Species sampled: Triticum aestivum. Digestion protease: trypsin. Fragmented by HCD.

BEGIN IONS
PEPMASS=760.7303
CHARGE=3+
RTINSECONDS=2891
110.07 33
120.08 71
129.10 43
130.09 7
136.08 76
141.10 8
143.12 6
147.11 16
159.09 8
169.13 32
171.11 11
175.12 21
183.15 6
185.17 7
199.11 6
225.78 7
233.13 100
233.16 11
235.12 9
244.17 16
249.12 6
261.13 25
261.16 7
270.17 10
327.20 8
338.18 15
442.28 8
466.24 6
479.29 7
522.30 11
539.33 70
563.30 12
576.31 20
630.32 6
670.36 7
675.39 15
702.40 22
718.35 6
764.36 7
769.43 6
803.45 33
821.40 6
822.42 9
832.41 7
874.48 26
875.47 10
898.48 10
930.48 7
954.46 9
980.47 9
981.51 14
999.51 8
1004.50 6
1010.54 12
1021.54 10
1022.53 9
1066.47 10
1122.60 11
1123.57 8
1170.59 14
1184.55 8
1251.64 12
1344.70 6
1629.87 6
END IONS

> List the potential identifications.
{"M[Oxidation]IPTKPM[Oxidation]VVETFATYPPLGR": "99%"}

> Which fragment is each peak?
immonium F 120.08; immonium Y 136.08; int(LG-28) 143.12; int(LG) 171.11; y1 175.12; int(PT) 199.11; a2 233.13; int(TF) 249.12; b2 261.13; y5^2+ 270.17; int(PTK) 327.20; y4 442.28; y5-17 522.30; y5 539.33; b11^2+ 630.32; int(PTKPM[Oxidation]V) 670.36; y6 702.40; y7 803.45; y8 874.48; b8 930.48; y18^2+ 1010.54; y9 1021.54; y10 1122.60; y11 1251.64; y15-64 1629.87

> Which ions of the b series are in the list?
b2, b8 and b11.

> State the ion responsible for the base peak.
The annotation at m/z 233.13 is a2, which stands for the first 2 residues (MI), charge 1+, minus CO.

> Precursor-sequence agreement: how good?
Theoretical m/z 760.7304; mass error -0.1 ppm.

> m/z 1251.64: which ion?
The ion y11 gives the peak at m/z 1251.64; it corresponds to the last 11 residues (ETFATYPPLGR), charge 1+.